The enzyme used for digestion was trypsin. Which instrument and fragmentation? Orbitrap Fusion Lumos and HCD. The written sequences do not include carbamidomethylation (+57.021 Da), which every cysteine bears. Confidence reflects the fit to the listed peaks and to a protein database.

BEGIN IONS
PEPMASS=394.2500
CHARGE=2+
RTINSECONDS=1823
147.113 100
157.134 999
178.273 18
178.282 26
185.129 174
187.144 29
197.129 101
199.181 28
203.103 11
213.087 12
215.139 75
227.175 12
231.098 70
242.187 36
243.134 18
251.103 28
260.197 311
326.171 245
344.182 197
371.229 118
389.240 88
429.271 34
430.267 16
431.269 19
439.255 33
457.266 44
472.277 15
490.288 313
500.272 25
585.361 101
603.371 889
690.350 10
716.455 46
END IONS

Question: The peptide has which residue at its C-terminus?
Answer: The residue is lysine (K).

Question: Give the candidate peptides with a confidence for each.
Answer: AILTELK
ID confidence: confident, 99%

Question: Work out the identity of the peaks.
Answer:
147.113	y1 +K
260.197	y2 +L
389.240	y3 +E
490.288	y4 +T
603.371	y5 +L
716.455	y6 +I
185.129	b2 +AI
242.187	y2-H2O
371.229	y3-H2O
472.277	y4-H2O
585.361	y5-H2O
157.134	a2
187.144	int. LT-CO
197.129	int. LT-H2O
199.181	int. IL-CO
203.103	int. TE-CO
213.087	int. TE-H2O
215.139	int. LT
227.175	int. IL
231.098	int. TE
243.134	int. EL
326.171	int. LTE-H2O
344.182	int. LTE
457.266	int. ILTE

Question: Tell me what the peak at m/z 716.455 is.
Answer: It is y6 at m/z 716.455: the last 6 residues (ILTELK), charge 1+.

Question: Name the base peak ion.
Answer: The peak at m/z 157.134 belongs to a2, i.e. the first 2 residues (AI), charge 1+, minus CO.